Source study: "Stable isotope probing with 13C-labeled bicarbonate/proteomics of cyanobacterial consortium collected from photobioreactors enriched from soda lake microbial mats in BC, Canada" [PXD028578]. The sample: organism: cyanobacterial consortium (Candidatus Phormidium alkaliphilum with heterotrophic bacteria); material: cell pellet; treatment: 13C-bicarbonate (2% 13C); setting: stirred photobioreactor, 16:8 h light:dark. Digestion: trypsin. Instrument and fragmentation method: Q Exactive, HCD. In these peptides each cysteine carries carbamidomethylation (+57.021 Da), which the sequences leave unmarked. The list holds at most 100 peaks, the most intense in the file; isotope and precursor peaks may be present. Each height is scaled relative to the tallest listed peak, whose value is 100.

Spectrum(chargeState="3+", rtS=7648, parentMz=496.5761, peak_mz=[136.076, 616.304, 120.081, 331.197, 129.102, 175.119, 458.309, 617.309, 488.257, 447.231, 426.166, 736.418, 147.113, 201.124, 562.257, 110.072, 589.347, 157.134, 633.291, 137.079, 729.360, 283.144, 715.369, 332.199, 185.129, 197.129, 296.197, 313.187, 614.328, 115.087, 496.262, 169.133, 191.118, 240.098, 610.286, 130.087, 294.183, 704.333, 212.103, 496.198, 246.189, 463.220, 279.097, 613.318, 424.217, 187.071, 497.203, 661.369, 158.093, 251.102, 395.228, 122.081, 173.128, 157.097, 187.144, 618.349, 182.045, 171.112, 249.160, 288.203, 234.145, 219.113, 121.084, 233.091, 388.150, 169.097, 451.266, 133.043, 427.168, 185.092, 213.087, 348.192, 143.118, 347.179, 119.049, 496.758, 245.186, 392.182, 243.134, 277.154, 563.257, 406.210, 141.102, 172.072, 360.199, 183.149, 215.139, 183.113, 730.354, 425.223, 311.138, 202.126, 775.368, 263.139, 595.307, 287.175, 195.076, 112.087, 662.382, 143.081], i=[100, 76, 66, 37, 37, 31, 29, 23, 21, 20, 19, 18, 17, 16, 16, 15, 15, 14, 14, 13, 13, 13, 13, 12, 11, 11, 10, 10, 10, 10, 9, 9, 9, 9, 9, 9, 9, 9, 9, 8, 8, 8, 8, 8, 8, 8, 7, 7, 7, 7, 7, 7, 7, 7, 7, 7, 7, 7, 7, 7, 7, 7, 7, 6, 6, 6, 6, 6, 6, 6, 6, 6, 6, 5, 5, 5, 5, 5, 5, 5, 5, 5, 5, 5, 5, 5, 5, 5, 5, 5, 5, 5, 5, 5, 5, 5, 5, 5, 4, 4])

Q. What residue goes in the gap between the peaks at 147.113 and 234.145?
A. The match is serine (S): gap 87.032, residue mass 87.032.

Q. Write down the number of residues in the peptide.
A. 13 amino acid residues.

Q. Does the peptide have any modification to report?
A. Negative.

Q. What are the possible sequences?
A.
#1 LAFYDYVGNNPSK - 99%

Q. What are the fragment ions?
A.
y1 147.113
y2 234.145
y3 331.197
y6 616.304
y7 715.369
b2 185.129
b5 610.286
y1-H2O 129.102
y1-NH3 130.087
y3-H2O 313.187
y3-H2O++ 157.097
a2 157.134
int. FYD 426.166
int. AFYD 497.203
imm F 120.081
imm Y 136.076
imm F iso1 121.084
imm Y iso1 137.079
y3 iso1 332.199
int. FYD iso1 427.168
y6 iso1 617.309

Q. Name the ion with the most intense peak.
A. The ion imm Y gives the peak at m/z 136.076; it corresponds to the immonium ion of tyrosine.

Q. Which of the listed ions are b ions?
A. b2 and b5.

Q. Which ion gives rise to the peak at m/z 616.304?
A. Peak at m/z 616.304, assigned y6: the last 6 residues (GNNPSK), charge 1+.